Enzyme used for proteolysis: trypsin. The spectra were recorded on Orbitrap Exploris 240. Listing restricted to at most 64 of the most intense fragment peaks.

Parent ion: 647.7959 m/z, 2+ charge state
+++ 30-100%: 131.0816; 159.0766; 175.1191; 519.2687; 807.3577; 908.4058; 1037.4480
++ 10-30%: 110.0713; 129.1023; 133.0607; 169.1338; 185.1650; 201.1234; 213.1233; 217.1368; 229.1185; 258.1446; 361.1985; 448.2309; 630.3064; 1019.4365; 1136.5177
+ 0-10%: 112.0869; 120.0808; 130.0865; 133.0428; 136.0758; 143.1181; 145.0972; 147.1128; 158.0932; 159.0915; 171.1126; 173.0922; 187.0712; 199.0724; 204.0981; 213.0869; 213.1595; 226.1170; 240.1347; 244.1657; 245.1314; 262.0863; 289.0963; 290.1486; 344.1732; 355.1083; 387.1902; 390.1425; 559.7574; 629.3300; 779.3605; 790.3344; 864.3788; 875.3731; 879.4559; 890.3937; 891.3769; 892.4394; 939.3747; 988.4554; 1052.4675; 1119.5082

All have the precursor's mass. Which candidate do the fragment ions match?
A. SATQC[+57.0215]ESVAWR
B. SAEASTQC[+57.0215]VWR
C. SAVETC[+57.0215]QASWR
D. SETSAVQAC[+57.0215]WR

The answer is C, SAVETC[+57.0215]QASWR.

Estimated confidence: confident
Assignments: 175.1191: y1+, 361.1985: y2+, 448.2309: y3+, 519.2687: y4+, 807.3577: y6+, 908.4058: y7+, 1037.4480: y8+, 1136.5177: y9+, 159.0766: b2+, 258.1446: b3+, 387.1902: b4+, 158.0932: y1-NH3+, 344.1732: y2-NH3+, 630.3064: y5-NH3+, 790.3344: y6-NH3+, 890.3937: y7-H2O+, 891.3769: y7-NH3+, 1019.4365: y8-H2O+, 559.7574: y9-H2O++, 240.1347: b3-H2O+, 131.0816: a2+, 143.1181: internal AV-CO, 171.1126: internal AV, 201.1234: internal VE-CO, 229.1185: internal VE, 262.0863: internal TC[+57.0215], 289.0963: internal C[+57.0215]Q, 390.1425: internal TC[+57.0215]Q, 112.0869: R-NH3 immonium, 133.0428: C(cam) immonium, 159.0915: W immonium